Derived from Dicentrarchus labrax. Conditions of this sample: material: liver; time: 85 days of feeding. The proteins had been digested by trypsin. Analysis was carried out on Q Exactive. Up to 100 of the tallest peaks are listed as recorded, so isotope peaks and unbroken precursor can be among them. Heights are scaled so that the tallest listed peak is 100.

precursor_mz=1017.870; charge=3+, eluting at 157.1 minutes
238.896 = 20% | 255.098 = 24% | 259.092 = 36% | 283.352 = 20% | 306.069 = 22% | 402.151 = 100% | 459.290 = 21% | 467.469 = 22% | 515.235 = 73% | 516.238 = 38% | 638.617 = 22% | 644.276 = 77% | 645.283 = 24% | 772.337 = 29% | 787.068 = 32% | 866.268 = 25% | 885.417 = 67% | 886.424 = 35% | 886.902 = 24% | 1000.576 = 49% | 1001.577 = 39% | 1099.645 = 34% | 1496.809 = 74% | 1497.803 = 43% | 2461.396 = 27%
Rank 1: [Acetyl]-TEELEQILSQLTQPDNAVIQQATAQLK (high, 90%)
Formula: C131H219N35O48
Monoisotopic mass: 3050.5772 Da
Matched intensity: 78%
Cleavages seen: 9 of 26
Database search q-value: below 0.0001
Precursor neutral mass: 3050.588 Da
Peak labels: 255.098 b2-H2O, 259.092 int. EE, 402.151 b3, 459.290 y4, 515.235 b4, 516.238 b4 isotope, 644.276 b5, 645.283 b5 isotope, 772.337 b6, 885.417 b7, 886.424 b7 isotope, 1000.576 y9, 1001.577 y9 isotope, 1099.645 y10, 1496.809 y14, 1497.803 y14 isotope